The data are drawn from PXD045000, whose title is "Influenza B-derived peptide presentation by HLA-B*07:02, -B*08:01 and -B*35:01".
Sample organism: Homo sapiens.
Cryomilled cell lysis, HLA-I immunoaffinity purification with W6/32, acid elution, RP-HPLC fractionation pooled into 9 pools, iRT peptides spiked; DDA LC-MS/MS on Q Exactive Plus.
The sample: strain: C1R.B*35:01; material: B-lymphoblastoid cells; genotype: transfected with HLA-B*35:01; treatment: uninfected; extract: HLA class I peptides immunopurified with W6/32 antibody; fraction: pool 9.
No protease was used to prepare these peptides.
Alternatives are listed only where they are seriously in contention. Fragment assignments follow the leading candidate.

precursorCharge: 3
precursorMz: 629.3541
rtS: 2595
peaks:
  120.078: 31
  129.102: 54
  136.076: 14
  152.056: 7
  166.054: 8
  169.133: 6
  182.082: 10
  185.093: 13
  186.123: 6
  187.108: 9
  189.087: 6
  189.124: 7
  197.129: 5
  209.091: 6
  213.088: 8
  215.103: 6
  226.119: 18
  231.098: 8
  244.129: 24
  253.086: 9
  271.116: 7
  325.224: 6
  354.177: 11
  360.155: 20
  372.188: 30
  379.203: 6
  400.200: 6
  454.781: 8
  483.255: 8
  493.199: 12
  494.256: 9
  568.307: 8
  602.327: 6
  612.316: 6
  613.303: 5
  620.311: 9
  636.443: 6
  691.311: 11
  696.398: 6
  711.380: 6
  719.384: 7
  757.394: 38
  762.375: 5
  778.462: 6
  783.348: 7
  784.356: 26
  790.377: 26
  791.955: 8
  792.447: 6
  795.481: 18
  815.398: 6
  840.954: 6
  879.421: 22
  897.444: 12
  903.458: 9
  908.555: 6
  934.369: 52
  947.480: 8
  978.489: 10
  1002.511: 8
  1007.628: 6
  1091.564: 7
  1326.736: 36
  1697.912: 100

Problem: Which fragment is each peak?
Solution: y2+ 189.124, y8+ 879.421, y9+ 978.489, y10+ 1091.564, b2+ 244.129, b3+ 372.188, b5+ 568.307, b6+ 696.398, b7+ 795.481, b8+ 908.555, b8++ 454.781, b9+ 1007.628, b14++ 791.955, b15+ 1697.912, b2-H2O+ 226.119, b3-H2O+ 354.177, b15-NH3++ 840.954, PVK internal 325.224, PVKVLV internal 636.443, F immonium 120.078

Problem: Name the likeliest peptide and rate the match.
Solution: DKQPVKVLVGKNFEDVA, probability 99%